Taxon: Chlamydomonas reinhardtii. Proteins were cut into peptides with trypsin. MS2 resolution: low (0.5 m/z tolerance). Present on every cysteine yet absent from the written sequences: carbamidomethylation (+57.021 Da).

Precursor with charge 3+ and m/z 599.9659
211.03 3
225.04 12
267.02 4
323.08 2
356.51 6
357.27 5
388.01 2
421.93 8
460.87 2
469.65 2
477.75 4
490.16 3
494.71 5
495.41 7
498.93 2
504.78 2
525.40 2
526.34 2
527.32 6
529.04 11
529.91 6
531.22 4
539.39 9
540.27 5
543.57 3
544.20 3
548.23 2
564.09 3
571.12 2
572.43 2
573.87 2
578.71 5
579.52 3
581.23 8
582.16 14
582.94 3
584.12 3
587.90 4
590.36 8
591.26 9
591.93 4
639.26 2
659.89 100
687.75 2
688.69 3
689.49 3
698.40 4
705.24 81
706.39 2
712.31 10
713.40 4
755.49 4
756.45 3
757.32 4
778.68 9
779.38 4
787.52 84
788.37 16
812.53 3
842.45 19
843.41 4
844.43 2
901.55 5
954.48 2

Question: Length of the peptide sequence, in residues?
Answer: Its length is 16 residues.

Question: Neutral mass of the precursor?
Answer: The expression (m/z − 1.00728) × 3 evaluates to 1796.876 Da.

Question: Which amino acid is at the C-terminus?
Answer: R, arginine.

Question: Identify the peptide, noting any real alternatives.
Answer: SHPVYFIGNAPM[Oxidation]GHVR [98%]

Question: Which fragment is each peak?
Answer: y6+ at 712.31; y9+ +GNA at 954.48; y9++ at 477.75; y12++ +YFI at 689.49; y14++ +PV at 787.52; b2+ +SH at 225.04; b8+ at 901.55

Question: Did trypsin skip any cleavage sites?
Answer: None present.

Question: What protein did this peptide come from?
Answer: Uncharacterized protein (CHLRE_03g193550v5, A8IWI1), residues 187 to 202.

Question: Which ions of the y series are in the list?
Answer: y6, y9, y12 and y14.